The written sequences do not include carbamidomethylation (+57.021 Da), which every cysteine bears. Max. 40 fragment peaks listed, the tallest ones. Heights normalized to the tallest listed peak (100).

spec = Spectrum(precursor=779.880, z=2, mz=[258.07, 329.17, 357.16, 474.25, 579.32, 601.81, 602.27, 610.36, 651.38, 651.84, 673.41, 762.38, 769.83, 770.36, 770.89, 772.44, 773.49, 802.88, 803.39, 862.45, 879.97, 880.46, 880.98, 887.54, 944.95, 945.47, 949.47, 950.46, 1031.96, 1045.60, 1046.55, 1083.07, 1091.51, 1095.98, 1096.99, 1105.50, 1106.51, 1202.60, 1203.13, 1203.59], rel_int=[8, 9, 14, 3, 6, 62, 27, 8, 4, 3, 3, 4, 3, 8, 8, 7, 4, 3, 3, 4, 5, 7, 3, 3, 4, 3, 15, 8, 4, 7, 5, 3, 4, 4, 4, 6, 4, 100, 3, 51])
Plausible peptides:
  GEAVPGVSYNFQYK [90%]
Theoretical neutral mass: 1557.7464 Da
Explained intensity: 58%
Cleavages seen: 5 of 13
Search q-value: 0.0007
Protein: Porin (BAE27_08655, A0A1E7YM41)
Location: 67-80
Protein's organism: Acidithiobacillus caldus
Neutral mass: 1557.745 Da
Order taken from the database: G1-A3, G6-V7, Y9-K14
Identified fragments:
| m/z | ion |
|---|---|
| 258.07 | b3 |
| 329.17 | a4 |
| 357.16 | b4 |
| 601.81 | y10++ |
| 610.36 | b7 |
| 651.38 | y11++ |
| 770.89 | prec-H2O++ |
| 862.45 | y6 |
| 949.47 | y7 |
| 950.46 | y7 13C |
| 1105.50 | y9 |
| 1106.51 | y9 13C |
| 1202.60 | y10 |

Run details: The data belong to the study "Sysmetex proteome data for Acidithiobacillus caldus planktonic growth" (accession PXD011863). The sample material stems from Acidithiobacillus caldus. Part of a biomining project studying planktonic and mineral-attached (biofilm) cells of acidophilic bacteria during chalcopyrite bioleaching, alone or in combinations and inoculation orders. This dataset holds proteomes of planktonic Acidithiobacillus caldus cells. Recorded for this sample: material: planktonic cells. Proteolysis: trypsin. The instrument used was LTQ Orbitrap Elite. Fragment masses are of low resolution, good to about 0.5 m/z.